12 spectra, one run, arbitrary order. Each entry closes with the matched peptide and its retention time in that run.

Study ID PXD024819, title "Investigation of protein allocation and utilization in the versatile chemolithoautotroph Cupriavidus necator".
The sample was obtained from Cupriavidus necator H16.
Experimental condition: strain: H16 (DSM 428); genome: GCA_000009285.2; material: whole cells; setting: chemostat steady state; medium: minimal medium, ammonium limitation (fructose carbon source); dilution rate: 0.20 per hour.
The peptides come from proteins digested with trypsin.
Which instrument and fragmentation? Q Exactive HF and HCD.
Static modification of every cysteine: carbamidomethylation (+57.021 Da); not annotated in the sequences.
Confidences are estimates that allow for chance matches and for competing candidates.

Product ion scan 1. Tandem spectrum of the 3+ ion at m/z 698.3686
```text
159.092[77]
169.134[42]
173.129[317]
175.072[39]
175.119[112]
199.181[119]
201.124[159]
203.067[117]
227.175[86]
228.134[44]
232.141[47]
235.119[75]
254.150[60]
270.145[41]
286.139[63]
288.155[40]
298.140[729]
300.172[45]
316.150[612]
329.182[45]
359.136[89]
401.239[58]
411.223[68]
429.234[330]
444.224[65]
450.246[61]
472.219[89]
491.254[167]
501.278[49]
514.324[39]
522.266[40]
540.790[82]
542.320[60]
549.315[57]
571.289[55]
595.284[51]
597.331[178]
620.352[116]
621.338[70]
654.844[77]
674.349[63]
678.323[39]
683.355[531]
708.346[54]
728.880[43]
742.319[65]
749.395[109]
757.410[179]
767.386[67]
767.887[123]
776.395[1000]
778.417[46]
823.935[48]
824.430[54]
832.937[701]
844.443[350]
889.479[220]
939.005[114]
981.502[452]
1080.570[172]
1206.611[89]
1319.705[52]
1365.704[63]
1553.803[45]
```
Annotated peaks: y1 +R (175.119), y3 +QF (450.246), y4 +V (549.315), y5 +A (620.352), y6 +H (757.410), y7 +S (844.443), y8 +H (981.502), y8^2+ (491.254), y9 +V (1080.570), y9^2+ (540.790), y10^2+ +I (597.331), y11^2+ +D (654.844), y12 +G (1365.704), y12^2+ (683.355), y13^2+ +W (776.395), y14^2+ +L (832.937), y15^2+ +L (889.479), b2 +DS (203.067), b3 +L (316.150), b4 +L (429.234), b5 +L (542.320), y12-H2O^2+ (674.349), y13-H2O^2+ (767.386), y13-NH3^2+ (767.887), y14-H2O^2+ (823.935), y14-NH3^2+ (824.430), b3-H2O (298.140), b4-H2O (411.223), a2 (175.072), a3 (288.155), a4 (401.239), a5 (514.324), internal LL-CO (199.181), internal LL (227.175), internal VQ (228.134), internal GDI (286.139), internal LW (300.172), internal WGD (359.136), internal LWGD (472.219), W immonium (159.092)
Best candidate: DSLLLWGDIVHSHAVQFR
Conf.: 99%
Further peaks fit a co-eluting peptide: TVQVIPHITNEIQAFVER [z=3] - b2 (201.124), b3 (329.182), y5 (621.338), y6 (749.395), y10 (1206.611), y11 (1319.705), y13 (1553.803)
tR = 54.6 min

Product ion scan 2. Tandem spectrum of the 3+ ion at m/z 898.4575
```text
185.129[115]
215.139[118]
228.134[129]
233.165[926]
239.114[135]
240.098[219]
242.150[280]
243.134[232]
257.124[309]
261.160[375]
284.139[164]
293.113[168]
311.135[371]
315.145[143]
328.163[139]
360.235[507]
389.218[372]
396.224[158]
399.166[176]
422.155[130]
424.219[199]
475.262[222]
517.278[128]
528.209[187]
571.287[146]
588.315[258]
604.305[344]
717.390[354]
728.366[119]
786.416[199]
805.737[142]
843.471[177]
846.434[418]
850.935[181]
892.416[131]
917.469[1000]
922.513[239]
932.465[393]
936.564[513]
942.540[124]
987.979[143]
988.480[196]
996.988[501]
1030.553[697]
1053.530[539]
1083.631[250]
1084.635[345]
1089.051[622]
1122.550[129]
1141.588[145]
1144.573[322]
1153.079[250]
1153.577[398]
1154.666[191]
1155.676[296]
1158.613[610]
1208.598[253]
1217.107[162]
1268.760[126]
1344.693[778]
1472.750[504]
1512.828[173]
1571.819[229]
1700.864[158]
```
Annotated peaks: y3 +GRK (360.235), y4 +D (475.262), y5 +E (604.305), y6 +I (717.390), y7 +E (846.434), y8 +A (917.469), y9 +I (1030.553), y10 +Q (1158.613), y11 +W (1344.693), y12 +Q (1472.750), y13 +V (1571.819), y13^2+ (786.416), y14 +E (1700.864), y14^2+ (850.935), y15^2+ +Y (932.465), y16^2+ +E (996.988), y17^2+ +I (1053.530), y18^2+ +A (1089.051), y19^2+ +Q (1153.079), y20^2+ +Q (1217.107), b2 +FL (261.160), b3 +Q (389.218), b4 +Q (517.278), b5 +A (588.315), b9 (1122.550), y10-NH3 (1141.588), y12-NH3^2+ (728.366), y16-H2O^2+ (987.979), y16-NH3^2+ (988.480), y19-NH3^2+ (1144.573), y20-NH3^2+ (1208.598), b5-NH3 (571.287), a2 (233.165), internal AI (185.129), internal IE-CO (215.139), internal VQ (228.134), internal LQ (242.150), internal IE (243.134), internal QQ (257.124), internal EY (293.113), internal QW (315.145), internal QQA (328.163), internal EYE (422.155), y19^2+ 13C (1153.577)
Best candidate: FLQQAIEYEVQWQIAEIEDGRK
Conf.: 99%
tR = 63.5 min

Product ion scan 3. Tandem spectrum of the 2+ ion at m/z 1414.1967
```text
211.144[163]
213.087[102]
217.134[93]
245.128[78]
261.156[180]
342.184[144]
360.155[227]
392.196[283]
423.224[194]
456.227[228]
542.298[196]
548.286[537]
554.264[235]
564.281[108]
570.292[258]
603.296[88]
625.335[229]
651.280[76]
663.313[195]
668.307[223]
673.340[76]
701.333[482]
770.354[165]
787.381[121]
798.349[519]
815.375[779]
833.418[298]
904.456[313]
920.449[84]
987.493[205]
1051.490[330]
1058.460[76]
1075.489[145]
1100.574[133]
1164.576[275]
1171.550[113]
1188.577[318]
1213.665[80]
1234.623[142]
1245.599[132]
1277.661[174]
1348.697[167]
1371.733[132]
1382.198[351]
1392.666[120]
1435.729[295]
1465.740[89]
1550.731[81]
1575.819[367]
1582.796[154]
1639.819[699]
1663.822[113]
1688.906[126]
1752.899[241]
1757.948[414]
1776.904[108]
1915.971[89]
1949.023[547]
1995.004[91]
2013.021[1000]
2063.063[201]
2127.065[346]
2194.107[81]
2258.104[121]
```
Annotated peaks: y2 +NK (261.156), y3 +M (392.196), y5 +GV (548.286), y6 +D (663.313), y8 +GL (833.418), y9 +A (904.456), y10 +M[Oxidation] (1051.490), y11 +L (1164.576), y12 +L (1277.661), y13 +A (1348.697), y14 +S (1435.729), y15 +F (1582.796), y16 +G (1639.819), y17 +L (1752.899), y18 +Y (1915.971), y19 +P (2013.021), y20 +N (2127.065), y21 +M (2258.104), y23^2+ +PL (1234.623), b2 +FP (245.128), b3 +D (360.155), b5 +PL (570.292), b6 +M (701.333), b7 +N (815.375), b9 +PY (1075.489), b10 +L (1188.577), b11 +G (1245.599), b12 +F (1392.666), b14 +SA (1550.731), b15 +L (1663.822), b16 +L (1776.904), y10-CH4SO (987.493), y11-CH4SO (1100.574), y12-CH4SO (1213.665), y14-CH4SO (1371.733), y16-CH4SO (1575.819), y17-CH4SO (1688.906), y19-CH4SO (1949.023), y20-CH4SO (2063.063), y21-CH4SO (2194.107), b7-NH3 (798.349), b9-NH3 (1058.460), b10-NH3 (1171.550), a2 (217.134), a5 (542.298), a6 (673.340), a7 (787.381), p-CH4SO^2+ (1382.198), internal PL (211.144), internal PD (213.087), internal PLM (342.184), internal PDPL (423.224), internal PLMN (456.227), internal PDPLM (554.264), internal PDPLMN (668.307)
Best candidate: FPDPLMNPYLGFSALLM[Oxidation]AGLDGVMNK
Conf.: 95%
tR = 87.9 min

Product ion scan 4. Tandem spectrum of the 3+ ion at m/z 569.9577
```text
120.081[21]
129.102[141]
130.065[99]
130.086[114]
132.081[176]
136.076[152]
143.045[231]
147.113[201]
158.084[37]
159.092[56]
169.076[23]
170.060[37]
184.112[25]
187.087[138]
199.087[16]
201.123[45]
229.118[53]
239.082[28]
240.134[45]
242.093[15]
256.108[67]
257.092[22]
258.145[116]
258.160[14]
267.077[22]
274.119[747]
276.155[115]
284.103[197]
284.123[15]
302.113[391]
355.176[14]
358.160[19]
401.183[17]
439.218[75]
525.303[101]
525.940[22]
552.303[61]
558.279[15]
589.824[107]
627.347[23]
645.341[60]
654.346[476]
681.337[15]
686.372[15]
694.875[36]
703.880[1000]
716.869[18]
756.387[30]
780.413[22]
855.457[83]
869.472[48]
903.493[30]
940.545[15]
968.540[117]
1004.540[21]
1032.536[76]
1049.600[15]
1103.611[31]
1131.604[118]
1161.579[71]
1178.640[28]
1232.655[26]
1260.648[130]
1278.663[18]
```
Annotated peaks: y1 +K (147.113), y2 +E (276.155), y3 +Y (439.218), y4 +L (552.303), y6 +VE (780.413), y8 +LR (1049.600), y8^2+ (525.303), y9 +E (1178.640), y9^2+ (589.824), y10^2+ +E (654.346), y11^2+ +V (703.880), b2 +DW (302.113), b3 +V (401.183), y1-H2O (129.102), y1-NH3 (130.086), y2-H2O (258.145), y10-H2O^2+ (645.341), y11-H2O^2+ (694.875), b2-H2O (284.103), a2 (274.119), internal VE-CO (201.123), internal VE (229.118), internal VEE (358.160), Y immonium (136.076), W immonium (159.092)
Best candidate: DWVEELRVELYEK
Conf.: 99%
tR = 57.0 min

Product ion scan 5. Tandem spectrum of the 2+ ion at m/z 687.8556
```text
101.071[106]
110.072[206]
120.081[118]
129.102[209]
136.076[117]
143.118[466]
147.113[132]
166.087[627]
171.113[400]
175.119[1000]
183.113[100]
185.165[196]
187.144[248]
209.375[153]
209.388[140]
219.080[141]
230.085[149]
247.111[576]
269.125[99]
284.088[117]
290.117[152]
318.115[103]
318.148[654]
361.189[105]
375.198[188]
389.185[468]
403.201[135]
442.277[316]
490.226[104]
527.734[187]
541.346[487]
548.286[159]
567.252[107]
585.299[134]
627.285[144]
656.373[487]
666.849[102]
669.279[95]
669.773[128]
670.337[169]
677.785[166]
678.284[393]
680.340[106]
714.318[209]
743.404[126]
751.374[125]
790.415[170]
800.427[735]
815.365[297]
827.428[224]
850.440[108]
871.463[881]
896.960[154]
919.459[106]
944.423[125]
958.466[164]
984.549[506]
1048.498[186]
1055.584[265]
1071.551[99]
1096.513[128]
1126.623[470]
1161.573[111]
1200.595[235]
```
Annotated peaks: y1 +R (175.119), y4 +MIE (548.286), y6 +LE (790.415), y7 +E (919.459), y8 +E (1048.498), b2 +AV (171.113), b5 +REE (585.299), b7 +LE (827.428), b8 +M (958.466), b9 +I (1071.551), b10 +E (1200.595), a2 (143.118)
Best candidate: AVREELEMIER
Conf.: 99%
Further peaks fit a co-eluting peptide: VM[Oxidation]AALAGSDVPVAR [z=2] - b2 (247.111), b3 (318.148), b4 (389.185), y4 (442.277), y5 (541.346), y6 (656.373), y7 (743.404), y8 (800.427), y9 (871.463), y10 (984.549), y11 (1055.584), y12 (1126.623)
tR = 33.3 min

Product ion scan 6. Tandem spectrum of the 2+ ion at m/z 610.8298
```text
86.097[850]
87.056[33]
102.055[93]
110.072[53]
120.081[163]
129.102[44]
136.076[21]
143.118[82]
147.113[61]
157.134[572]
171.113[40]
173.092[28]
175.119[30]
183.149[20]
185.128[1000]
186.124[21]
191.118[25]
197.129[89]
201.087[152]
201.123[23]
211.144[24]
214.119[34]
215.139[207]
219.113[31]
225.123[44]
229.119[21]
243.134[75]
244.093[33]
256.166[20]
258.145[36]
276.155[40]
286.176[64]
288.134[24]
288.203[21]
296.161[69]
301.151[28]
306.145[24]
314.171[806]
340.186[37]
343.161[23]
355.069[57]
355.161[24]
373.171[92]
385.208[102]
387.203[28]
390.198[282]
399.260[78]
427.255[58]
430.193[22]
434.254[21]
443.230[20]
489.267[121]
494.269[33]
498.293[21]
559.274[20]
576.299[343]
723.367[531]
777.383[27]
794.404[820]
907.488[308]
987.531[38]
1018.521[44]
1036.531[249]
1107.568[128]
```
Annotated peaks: y1 +K (147.113), y2 +E (276.155), y3 +N (390.198), y4 +V (489.267), y5 +S (576.299), y6 +F (723.367), y7 +A (794.404), y8 +I (907.488), y9 +E (1036.531), y10 +A (1107.568), b2 +LA (185.128), b3 +E (314.171), b4 +I (427.255), b5 +A (498.293), y1-H2O (129.102), y2-H2O (258.145), y3-NH3 (373.171), y5-NH3 (559.274), y7-NH3 (777.383), y9-H2O (1018.521), b3-H2O (296.161), a2 (157.134), a3 (286.176), a4 (399.260), internal AE-CO (173.092), internal VN-CO (186.124), internal AF-CO (191.118), internal AE (201.087), internal VN (214.119), internal EI-CO (215.139), internal AF (219.113), internal EI-H2O (225.123), internal EI (243.134), internal NE (244.093), internal AFS-H2O (288.134), internal SVN (301.151), internal AFS (306.145), internal VNE (343.161), internal AEIA (385.208), internal SVNE (430.193), L/I immonium (86.097), N immonium (87.056), E immonium (102.055), F immonium (120.081)
Best candidate: LAEIAFSVNEK
Conf.: 99%
tR = 41.2 min

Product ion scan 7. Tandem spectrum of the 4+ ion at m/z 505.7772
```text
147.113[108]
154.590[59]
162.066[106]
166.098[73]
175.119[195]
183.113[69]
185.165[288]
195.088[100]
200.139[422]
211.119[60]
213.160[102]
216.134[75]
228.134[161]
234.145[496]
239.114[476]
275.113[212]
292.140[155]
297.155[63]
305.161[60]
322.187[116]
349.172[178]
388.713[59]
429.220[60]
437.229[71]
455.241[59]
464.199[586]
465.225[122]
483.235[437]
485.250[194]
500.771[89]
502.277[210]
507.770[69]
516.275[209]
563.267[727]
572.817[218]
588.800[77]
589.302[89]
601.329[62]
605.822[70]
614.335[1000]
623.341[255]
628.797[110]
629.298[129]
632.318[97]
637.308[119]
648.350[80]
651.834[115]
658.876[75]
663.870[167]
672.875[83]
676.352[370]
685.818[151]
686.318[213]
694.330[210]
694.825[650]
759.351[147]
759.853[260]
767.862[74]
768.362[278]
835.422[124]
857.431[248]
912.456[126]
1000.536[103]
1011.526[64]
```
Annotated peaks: y1 +K (147.113), y2 +S (234.145), y3 +D (349.172), y4 +D (464.199), y5 +V (563.267), y6 +L (676.352), b2 +NL (228.134), b7 (835.422), b9^2+ +PV (516.275), b10^2+ +L (572.817), b11^2+ +T (623.341), b12^2+ +V (672.875), y2-H2O (216.134), b3-H2O (297.155), b11-H2O^2+ (614.335), b12-H2O^2+ (663.870), a2 (200.139), internal VL-CO (185.165), internal VL (213.160)
Best candidate: NLSVFHHPVLTVLVDDSK
Conf.: 99%
tR = 45.9 min

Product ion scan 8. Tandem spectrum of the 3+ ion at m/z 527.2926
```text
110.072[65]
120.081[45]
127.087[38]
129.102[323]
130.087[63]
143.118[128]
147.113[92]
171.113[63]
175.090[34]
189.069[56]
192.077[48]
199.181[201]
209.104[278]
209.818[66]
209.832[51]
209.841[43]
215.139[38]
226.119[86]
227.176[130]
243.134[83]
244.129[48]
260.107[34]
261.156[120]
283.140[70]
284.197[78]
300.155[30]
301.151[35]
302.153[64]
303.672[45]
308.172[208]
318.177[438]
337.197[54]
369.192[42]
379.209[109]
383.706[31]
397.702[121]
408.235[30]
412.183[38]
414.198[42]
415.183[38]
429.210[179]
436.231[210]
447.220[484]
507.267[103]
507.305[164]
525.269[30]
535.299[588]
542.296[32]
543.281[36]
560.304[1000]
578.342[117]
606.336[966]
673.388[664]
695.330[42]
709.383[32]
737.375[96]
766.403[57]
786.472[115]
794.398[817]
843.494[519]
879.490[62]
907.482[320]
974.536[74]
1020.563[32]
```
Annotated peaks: y1 +K (147.113), y2 +N (261.156), y3 +G (318.177), y4 +E (447.220), y5 +L (560.304), y6 +I (673.388), y6^2+ (337.197), y7 +L (786.472), y8 +G (843.494), y9 +M (974.536), b2 +AH (209.104), b3 +V (308.172), b4 +A (379.209), b5 +G (436.231), b6 +V (535.299), b7 +A (606.336), b7^2+ (303.672), b8 +M (737.375), b8^2+ (369.192), b9 +G (794.398), b9^2+ (397.702), b10 +L (907.482), b11 +I (1020.563), y1-H2O (129.102), y1-NH3 (130.087), y2-NH3 (244.129), y3-NH3 (301.151), y4-H2O (429.210), y5-H2O (542.296), y5-NH3 (543.281), a5 (408.235), a6 (507.305), a7 (578.342), a8 (709.383), a9 (766.403), a10 (879.490), internal VA-CO (143.118), internal VA (171.113), internal MG (189.069), internal LI-CO (199.181), internal LE-CO (215.139), internal LI (227.176), internal LE (243.134), internal AMG (260.107), internal GLI (284.197), internal LEG (300.155), internal VAM (302.153), internal LEGN (414.198), H immonium (110.072)
Best candidate: AHVAGVAMGLILEGNK
Conf.: 99%
tR = 43.3 min

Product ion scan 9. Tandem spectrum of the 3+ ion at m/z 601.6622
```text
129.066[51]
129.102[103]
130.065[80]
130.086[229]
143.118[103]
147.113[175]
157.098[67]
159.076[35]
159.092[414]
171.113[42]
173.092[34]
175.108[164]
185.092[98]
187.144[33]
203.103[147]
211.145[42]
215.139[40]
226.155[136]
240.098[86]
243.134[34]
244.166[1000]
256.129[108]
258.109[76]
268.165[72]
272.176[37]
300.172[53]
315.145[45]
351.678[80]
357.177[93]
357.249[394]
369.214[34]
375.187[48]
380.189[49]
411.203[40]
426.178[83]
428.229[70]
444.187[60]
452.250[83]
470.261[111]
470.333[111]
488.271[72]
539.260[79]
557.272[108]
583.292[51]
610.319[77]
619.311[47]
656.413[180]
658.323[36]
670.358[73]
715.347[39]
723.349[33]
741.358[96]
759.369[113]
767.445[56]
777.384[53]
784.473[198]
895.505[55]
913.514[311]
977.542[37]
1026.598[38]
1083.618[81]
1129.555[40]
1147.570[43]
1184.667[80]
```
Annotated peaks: y1 +K (147.113), y2 +P (244.166), y3 +L (357.249), y4 +L (470.333), y5 +W (656.413), y6 +Q (784.473), y7 +E (913.514), y8 +I (1026.598), y9 +G (1083.618), y10 +T (1184.667), b2 +TT (203.103), b4 +AT (375.187), b5 +L (488.271), b6 +M (619.311), b8 +TG (777.384), b11 +IEQ (1147.570), y1-H2O (129.102), y1-NH3 (130.086), y2-H2O (226.155), y6-NH3 (767.445), y7-H2O (895.505), b2-H2O (185.092), b3-H2O (256.129), b4-H2O (357.177), b5-H2O (470.261), b8-H2O (759.369), b11-H2O (1129.555), a2 (175.108), internal GI-CO (143.118), internal TG (159.076), internal GI (171.113), internal TA (173.092), internal TL-CO (187.144), internal LP (211.145), internal TL (215.139), internal EQ-H2O (240.098), internal IE (243.134), internal EQ (258.109), internal WL-CO (272.176), internal WL (300.172), internal QW (315.145), internal EQW-H2O (426.178), internal QWL (428.229), internal EQW (444.187), internal IEQW (557.272), W immonium (159.092)
Best candidate: TTATLMTGIEQWLLPK
Conf.: 99%
tR = 69.6 min

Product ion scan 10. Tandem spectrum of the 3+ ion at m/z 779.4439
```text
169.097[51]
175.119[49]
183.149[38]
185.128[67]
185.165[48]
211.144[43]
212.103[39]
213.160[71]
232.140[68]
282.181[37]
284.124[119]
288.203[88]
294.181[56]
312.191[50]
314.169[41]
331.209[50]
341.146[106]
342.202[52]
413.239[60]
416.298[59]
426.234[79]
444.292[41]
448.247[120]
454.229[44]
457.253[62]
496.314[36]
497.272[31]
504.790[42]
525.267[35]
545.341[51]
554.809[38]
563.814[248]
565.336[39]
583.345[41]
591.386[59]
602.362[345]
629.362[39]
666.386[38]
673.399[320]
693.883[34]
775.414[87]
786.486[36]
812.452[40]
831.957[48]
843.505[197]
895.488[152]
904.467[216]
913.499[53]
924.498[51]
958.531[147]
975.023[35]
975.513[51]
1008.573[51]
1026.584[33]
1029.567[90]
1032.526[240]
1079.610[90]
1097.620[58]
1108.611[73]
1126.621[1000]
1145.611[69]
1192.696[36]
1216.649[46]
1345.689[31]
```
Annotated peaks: y1 +R (175.119), y2 +G (232.140), y3 +V (331.209), y4 +L (444.292), y5 +T (545.341), y6 +G (602.362), y7 +A (673.399), y8 +L (786.486), y9 +G (843.505), y10 +D (958.531), y11 +A (1029.567), y12 +P (1126.621), y12^2+ (563.814), b2 +AL (185.128), b3 +P (282.181), b5 +LT (496.314), b11 (1097.620), y12-H2O (1108.611), y12-H2O^2+ (554.809), b6-H2O (591.386), b11-H2O (1079.610), b12-H2O (1192.696), internal PA (169.097), internal LP-CO (183.149), internal LV-CO (185.165), internal LP (211.144), internal LV (213.160), internal PAD (284.124), internal PLT-H2O (294.181), internal PLT (312.191), internal PADG (341.146), internal PADGL (454.229), internal PADGLA (525.267), internal PLTLSA (583.345)
Best candidate: ALPLTLSATQTLPADGLAGTLVGR
Conf.: 99%
tR = 62.7 min

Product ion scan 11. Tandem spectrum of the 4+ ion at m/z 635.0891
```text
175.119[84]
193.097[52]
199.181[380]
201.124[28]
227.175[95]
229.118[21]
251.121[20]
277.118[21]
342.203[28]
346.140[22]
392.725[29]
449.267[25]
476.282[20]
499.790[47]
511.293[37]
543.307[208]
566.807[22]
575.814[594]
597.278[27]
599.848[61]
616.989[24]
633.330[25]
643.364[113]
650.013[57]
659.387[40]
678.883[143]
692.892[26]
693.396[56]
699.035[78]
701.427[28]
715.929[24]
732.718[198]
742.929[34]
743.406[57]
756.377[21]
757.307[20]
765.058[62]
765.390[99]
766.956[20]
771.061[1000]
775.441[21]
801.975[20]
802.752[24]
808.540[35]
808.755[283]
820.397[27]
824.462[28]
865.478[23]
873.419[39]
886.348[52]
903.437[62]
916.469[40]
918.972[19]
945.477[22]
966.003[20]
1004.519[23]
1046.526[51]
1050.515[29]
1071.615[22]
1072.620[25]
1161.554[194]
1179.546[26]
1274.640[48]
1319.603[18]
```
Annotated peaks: y1 +R (175.119), y4 +TLS (476.282), y7 +FIE (865.478), y8^2+ +R (511.293), y9^2+ +E (575.814), y10^2+ +D (633.330), y15^3+ (616.989), y16^3+ +V (650.013), y17^3+ +F (699.035), y18^3+ +T (732.718), y19^3+ +D (771.061), y20^3+ +I (808.755), b2 +II (227.175), b3 +D (342.203), y9-H2O^2+ (566.807), y15-NH3^2+ (916.469), y16-NH3^2+ (966.003), a2 (199.181), internal LS (201.124), internal ID (229.118)
Best candidate: IIDTFVANRIEDERFIETLSR
Conf.: 99%
Further peaks fit a co-eluting peptide: RYYGGCEYVDVVEQLAIDRVK [z=4] - b5 (597.278), y6 (701.427), b6 (757.307), b7 (886.348), y9 (1071.615)
tR = 50.5 min

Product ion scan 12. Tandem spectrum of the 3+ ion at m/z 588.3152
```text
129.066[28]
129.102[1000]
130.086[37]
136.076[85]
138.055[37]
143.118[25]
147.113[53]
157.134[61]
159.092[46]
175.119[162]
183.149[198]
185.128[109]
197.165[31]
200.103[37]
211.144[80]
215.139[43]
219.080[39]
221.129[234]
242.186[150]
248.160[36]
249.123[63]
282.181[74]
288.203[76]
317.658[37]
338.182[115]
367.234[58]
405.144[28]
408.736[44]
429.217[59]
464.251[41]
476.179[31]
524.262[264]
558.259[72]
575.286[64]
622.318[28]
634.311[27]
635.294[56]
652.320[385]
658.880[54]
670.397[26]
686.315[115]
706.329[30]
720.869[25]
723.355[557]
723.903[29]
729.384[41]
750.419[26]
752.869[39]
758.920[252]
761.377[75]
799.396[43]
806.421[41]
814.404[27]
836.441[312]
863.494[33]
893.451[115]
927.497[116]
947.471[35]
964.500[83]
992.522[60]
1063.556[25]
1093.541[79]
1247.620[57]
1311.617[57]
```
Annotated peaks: y1 +R (175.119), y2 +Y (338.182), y3 +W (524.262), y4 +Q (652.320), y5 +A (723.355), y6 +L (836.441), y7 +Q (964.500), y8 +E (1093.541), y10 +AM[Oxidation] (1311.617), y12^2+ +PI (761.377), b2 +IK (242.186), b6 (670.397), b8 +EQ (927.497), b8^2+ (464.251), y4-H2O (634.311), y4-NH3 (635.294), y5-NH3 (706.329), y7-NH3 (947.471), y10-CH4SO (1247.620), y12-CH4SO^2+ (729.384), y12-NH3^2+ (752.869), b8-CH4SO (863.494), internal IA-CO (157.134), internal PI-CO (183.149), internal IA (185.128), internal AQ (200.103), internal PI (211.144), internal AM[Oxidation] (219.080), internal PIA (282.181), internal M[Oxidation]EQ (405.144), internal PIAM[Oxidation] (429.217), internal AM[Oxidation]EQ (476.179), internal PIAM[Oxidation]E (558.259), internal PIAM[Oxidation]EQ (686.315), Y immonium (136.076), W immonium (159.092)
Best candidate: IKPIAM[Oxidation]EQLAQWYR
Conf.: 99%
tR = 40.1 min